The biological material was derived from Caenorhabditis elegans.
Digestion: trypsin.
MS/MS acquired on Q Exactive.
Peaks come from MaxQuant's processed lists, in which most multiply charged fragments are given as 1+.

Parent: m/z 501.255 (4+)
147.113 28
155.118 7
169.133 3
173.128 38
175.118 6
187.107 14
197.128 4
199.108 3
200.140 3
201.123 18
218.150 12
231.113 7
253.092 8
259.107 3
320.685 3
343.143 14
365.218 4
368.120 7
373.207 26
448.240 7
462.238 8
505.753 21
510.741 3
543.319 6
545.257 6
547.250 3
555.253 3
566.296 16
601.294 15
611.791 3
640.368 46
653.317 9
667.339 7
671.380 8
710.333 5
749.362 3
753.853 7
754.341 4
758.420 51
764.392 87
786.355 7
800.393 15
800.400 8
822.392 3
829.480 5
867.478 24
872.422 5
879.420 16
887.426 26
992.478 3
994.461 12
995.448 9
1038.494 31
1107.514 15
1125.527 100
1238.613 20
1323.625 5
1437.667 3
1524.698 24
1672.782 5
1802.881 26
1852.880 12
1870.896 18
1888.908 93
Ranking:
#1 LSTVRVSQHDDPTSNFAK 99%
Calculated mass: 2000.9916 Da
Bond coverage: 9 of 17
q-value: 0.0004
Protein: Acetyl-CoA carboxylase (pod-2, H2L0M0)
Observed mass: 2000.991 Da
Ions assigned: 147.113 y1+ | 173.128 a2+ | 187.107 int(VS) | 199.108 int(PT) | 200.140 y2-H2O+ | 201.123 b2+ | 218.150 y2+ | 253.092 int(HD) | 365.218 y3+ | 368.120 int(HDD) | 462.238 y4-NH3+ | 547.250 int(PTSNF) | 566.296 y5+ | 601.294 y16+++ | 667.339 y6+ | 764.392 y7+ | 879.420 y8+ | 1238.613 b11+ | 1870.896 y17-H2O+ | 1888.908 y17+